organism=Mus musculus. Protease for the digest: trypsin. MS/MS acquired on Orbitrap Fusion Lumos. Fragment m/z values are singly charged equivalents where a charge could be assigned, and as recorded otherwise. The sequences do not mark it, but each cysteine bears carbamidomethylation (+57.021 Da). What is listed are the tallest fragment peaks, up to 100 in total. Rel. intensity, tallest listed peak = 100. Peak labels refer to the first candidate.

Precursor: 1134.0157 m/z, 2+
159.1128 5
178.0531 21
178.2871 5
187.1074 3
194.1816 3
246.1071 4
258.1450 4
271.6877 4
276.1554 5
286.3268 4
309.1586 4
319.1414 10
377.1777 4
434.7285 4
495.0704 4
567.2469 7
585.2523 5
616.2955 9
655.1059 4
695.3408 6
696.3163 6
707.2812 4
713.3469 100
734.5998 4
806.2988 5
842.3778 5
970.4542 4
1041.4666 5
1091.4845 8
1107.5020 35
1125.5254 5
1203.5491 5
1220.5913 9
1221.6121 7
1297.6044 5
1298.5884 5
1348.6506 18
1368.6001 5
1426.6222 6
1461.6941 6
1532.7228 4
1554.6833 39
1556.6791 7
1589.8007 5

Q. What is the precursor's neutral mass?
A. The expression (m/z − 1.00728) × 2 evaluates to 2266.017 Da.

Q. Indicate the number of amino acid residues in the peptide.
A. Its length is 20 residues.

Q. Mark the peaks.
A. y2 = 276.1554 | y5 = 616.2955 | y6 = 713.3469 | y7 = 842.3778 | y8 = 970.4542 | y9 = 1107.5020 | y10 = 1220.5913 | y11 = 1348.6506 | y14 = 1589.8007 | b2 = 187.1074 | b8 = 806.2988 | b12 = 1297.6044 | b14 = 1554.6833 | y2-H2O = 258.1450 | y6-H2O = 695.3408 | y6-NH3 = 696.3163 | y10-NH3 = 1203.5491 | a2 = 159.1128 | int(PPN) = 309.1586

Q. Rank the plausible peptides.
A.
* SVSDECGALQIHQEPPNEEK	0.99

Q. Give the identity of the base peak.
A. m/z: 713.3469 | Ion: y6 | Description: the last 6 residues (PPNEEK), charge 1+

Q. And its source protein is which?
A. Probable ATP-dependent RNA helicase DDX52 (Ddx52, Q8K301), residues 54 to 73.

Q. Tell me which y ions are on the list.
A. y2, y5, y6, y7, y8, y9, y10, y11 and y14.

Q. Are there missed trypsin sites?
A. Zero missed sites.